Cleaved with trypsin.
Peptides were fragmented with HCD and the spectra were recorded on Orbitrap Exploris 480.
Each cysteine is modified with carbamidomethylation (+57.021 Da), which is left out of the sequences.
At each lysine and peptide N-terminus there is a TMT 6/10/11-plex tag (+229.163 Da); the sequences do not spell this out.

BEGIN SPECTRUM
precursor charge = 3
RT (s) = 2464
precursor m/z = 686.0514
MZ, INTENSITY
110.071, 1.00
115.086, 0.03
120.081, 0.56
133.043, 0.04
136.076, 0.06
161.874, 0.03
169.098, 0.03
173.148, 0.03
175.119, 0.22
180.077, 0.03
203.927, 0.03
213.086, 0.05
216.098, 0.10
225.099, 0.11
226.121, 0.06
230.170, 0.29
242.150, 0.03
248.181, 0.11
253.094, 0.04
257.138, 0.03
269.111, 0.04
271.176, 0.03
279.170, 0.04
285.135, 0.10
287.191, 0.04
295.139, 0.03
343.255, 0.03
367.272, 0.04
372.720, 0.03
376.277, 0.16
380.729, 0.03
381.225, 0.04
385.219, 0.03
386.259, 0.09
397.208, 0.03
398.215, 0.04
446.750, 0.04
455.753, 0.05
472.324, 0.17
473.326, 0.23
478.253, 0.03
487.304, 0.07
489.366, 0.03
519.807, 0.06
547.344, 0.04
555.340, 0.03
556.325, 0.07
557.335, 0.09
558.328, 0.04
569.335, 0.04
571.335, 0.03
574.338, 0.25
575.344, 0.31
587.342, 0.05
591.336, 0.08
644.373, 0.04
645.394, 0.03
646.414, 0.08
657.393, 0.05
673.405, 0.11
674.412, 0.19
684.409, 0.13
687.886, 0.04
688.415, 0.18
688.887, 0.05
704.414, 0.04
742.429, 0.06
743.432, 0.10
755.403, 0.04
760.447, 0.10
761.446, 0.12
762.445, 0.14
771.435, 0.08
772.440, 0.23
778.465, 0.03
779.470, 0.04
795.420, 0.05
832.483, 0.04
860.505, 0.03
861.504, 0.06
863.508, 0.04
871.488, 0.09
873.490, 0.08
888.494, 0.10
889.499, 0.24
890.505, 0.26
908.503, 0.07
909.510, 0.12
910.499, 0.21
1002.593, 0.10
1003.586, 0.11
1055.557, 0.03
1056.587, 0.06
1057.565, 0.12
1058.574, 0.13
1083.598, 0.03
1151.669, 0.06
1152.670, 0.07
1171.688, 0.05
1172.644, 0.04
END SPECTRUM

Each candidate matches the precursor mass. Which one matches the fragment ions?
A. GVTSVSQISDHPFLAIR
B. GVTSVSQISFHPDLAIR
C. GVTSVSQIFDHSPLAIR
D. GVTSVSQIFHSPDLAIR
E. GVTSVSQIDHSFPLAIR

Choose D, GVTSVSQIFHSPDLAIR. b and y ions matched: 10 for A, 12 for B, 11 for C, 14 for D and 10 for E.

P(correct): 99%
Annotated peaks: 110.071 Imm-H | 120.081 Imm-F | 175.119 y1 | 230.170 whole tag | 271.176 y2-NH3 | 287.191 b1 | 386.259 b2 | 397.208 internal PDLA | 398.215 internal IFH | 472.324 y4 | 487.304 b3 | 556.325 b4-H2O | 569.335 y5-H2O | 574.338 b4 | 587.342 y5 | 673.405 b5 | 684.409 y6 | 742.429 b6-H2O | 760.447 b6 | 771.435 y7 | 860.505 a7 | 888.494 b7 | 908.503 y8 | 1055.557 y9